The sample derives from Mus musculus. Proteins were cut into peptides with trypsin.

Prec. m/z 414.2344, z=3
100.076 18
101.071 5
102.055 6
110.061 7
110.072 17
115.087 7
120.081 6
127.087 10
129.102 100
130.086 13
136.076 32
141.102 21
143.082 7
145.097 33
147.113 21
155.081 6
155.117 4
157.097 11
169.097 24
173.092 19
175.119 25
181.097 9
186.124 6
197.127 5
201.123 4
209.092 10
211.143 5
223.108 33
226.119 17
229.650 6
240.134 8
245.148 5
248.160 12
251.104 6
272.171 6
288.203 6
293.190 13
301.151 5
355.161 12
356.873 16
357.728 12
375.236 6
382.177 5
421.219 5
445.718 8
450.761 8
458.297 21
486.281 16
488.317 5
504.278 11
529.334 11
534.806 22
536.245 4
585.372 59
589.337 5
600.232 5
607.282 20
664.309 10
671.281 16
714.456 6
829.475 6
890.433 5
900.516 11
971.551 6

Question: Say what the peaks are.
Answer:
- y1 +K, 147.113
- y2 +T, 248.160
- y4 +PL, 458.297
- y4++, 229.650
- y5 +A, 529.334
- y7 +GK, 714.456
- y7++, 357.728
- y8 +D, 829.475
- y9 +A, 900.516
- y9++, 450.761
- y10 +A, 971.551
- y10++, 486.281
- y11++ +P, 534.806
- y11+++, 356.873
- b2 +AT, 173.092
- y1-H2O, 129.102
- y1-NH3, 130.086
- b2-H2O, 155.081
- a2, 145.097
- int. PAA, 240.134
- int. DGK, 301.151
- int. PAAD, 355.161

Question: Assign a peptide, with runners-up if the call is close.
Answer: ATPAADGKAPLTK, 99%